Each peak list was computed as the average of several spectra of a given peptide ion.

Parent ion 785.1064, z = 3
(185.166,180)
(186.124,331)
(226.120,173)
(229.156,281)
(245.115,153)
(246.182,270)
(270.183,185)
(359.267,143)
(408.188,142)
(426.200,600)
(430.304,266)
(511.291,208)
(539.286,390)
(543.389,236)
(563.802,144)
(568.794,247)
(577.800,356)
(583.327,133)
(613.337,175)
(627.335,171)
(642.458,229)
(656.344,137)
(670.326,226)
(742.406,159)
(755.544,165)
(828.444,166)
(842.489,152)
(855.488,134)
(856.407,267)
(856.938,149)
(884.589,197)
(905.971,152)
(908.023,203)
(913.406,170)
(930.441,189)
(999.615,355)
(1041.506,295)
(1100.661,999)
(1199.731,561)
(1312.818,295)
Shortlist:
* Q[Gln->pyro-Glu]AKDIMDAGKLVTDELVIALVK, firm, 99%
Molecular formula: C105H181N25O33S
Theoretical neutral mass: 2352.2974 Da
From protein: Adenylate kinase (adk, P69441)
Location: 48-69
Taxon: Escherichia coli
Matched peaks: y2+ (246.18); y3+ (359.27); y4+ (430.30); y5+ (543.39); y6+ (642.46); y7+ (755.54); y8+ (884.59); y9+ (999.62); y10+ (1100.66); y11+ (1199.73); y12+ (1312.82); y17++ (908.02); b4+ (426.20); b5+ (539.29); b6+ (670.33); b9+ (913.41); b10+ (1041.51); b11++ (577.80); b12++ (627.34); b17++ (905.97); y2-NH3+ (229.16); b4-H2O+ (408.19); b11-H2O++ (568.79); a5+ (511.29); int(GK) (186.12)

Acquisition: Organism(s): Escherichia coli. The experiment used HCD for fragmentation.